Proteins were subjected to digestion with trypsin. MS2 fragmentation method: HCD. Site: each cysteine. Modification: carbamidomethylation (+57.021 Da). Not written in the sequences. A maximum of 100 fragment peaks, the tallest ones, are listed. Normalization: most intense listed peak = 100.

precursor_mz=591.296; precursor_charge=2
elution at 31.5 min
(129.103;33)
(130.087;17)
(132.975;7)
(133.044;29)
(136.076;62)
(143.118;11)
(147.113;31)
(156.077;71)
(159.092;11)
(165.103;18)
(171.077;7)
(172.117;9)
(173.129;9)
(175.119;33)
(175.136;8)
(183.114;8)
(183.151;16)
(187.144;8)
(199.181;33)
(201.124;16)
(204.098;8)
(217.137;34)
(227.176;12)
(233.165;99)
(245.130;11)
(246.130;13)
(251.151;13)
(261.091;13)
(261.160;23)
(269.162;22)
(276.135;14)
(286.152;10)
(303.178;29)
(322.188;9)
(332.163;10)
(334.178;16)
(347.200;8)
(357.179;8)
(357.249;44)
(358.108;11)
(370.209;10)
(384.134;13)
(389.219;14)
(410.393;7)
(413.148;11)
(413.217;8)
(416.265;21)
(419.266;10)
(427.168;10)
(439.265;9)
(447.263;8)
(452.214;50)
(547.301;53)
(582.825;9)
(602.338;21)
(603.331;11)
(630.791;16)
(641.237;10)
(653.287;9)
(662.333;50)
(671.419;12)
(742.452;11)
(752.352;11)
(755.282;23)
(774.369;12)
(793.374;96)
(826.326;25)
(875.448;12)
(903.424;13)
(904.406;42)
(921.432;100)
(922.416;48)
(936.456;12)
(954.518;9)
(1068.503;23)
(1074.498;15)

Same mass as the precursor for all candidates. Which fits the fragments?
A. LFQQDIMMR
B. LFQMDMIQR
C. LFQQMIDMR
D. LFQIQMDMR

Option: B; peptide: LFQMDMIQR. b and y ions matched in the spectrum: 6 for A, 10 for B, 6 for C and 6 for D.

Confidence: 0.99
Ion assignments: y1 175.119, y2 303.178, y3 416.265, y4 547.301, y5 662.333, y6 793.374, y7 921.432, y8 1068.503, b2 261.160, b3 389.219, y2-17 286.152, y7-18 903.424, y7-17 904.406, y7-18^2+ 452.214, a2 233.165